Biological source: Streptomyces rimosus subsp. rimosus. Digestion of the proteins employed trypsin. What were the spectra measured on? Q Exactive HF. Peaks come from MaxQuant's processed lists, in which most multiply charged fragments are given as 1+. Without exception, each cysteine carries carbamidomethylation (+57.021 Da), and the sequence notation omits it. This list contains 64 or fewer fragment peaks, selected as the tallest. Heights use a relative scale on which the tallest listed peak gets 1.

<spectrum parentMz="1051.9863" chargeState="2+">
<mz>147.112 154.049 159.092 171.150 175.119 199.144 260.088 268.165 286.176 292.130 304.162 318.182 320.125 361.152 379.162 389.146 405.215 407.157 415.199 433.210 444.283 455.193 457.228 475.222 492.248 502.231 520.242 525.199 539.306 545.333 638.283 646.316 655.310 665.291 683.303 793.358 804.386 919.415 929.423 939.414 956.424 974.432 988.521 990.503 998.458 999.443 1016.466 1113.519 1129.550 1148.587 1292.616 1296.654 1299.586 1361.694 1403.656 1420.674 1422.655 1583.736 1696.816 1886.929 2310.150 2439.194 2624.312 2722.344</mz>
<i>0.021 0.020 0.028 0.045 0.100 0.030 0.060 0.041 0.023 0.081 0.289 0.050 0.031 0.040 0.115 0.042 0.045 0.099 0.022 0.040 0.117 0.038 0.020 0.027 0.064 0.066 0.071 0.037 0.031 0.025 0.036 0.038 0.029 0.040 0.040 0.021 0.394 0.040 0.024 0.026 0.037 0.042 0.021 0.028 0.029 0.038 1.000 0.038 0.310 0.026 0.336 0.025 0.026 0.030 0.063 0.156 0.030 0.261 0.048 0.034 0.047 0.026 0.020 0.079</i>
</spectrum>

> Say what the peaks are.
175.119 y_1
260.088 b_3
292.130 internal-YQ
304.162 y_2
318.182 internal-GFL
320.125 internal-DGF
379.162 a_4
389.146 b_4-H2O
405.215 internal-LYQ
407.157 b_4
433.210 internal-DGFL
455.193 internal-YQY
492.248 a_5
502.231 b_5-H2O
520.242 b_5
646.316 y_6
655.310 a_6
665.291 b_6-H2O
683.303 b_6
793.358 b_7-H2O
804.386 y_8
919.415 y_9
956.424 b_8-H2O
974.432 b_8
998.458 y_10-H2O
999.443 y_10-NH3
1016.466 y_10
1129.550 y_11
1292.616 y_12
1299.586 b_11
1403.656 y_13-NH3
1420.674 y_13
1583.736 y_14
1696.816 y_15

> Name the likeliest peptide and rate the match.
#1 SDGFLYQYLPDGTGGLDER, probability 99%

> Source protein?
FG-GAP repeat protein (SRIMR7_08830, A0ABY3YWD1), residues 87 to 105.

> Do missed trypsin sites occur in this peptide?
Count: 0.

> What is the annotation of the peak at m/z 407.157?
The ion b_4 gives the peak at m/z 407.157; it corresponds to the first 4 residues (SDGF), charge 1+.

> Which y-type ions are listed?
y1, y2, y6, y8, y9, y10, y11, y12, y13, y14 and y15.